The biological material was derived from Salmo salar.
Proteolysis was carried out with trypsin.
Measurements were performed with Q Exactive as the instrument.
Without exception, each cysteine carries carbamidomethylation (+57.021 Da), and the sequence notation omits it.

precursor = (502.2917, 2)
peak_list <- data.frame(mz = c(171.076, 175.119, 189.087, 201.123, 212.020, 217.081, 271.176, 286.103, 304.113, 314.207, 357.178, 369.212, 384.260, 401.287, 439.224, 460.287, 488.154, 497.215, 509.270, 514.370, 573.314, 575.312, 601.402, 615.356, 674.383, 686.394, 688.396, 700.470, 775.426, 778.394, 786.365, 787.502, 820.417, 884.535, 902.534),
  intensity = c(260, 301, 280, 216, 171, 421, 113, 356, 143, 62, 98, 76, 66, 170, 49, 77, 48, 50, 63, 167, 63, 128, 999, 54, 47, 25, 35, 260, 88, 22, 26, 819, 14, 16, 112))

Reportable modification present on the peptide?
No modifications to list.

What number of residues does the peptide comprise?
It has 9 residues.

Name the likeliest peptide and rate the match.
TDSVSLILR
Conf.: 0.99

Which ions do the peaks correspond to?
{"y1": 175.119, "y3": 401.287, "y4": 514.370, "y5": 601.402, "y6": 700.470, "y7": 787.502, "y8": 902.534, "b2": 217.081, "b3": 304.113, "y2-NH3": 271.176, "y3-NH3": 384.260, "b3-H2O": 286.103, "a2": 189.087, "int(SL)": 201.123, "int(SLI)": 314.207}

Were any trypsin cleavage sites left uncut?
No missed cleavages.

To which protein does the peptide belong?
Inter-alpha-trypsin inhibitor heavy chain H3 isoform X1 (LOC106583443, A0A1S3P657), residues 813 to 821 (shared; other genes: 1).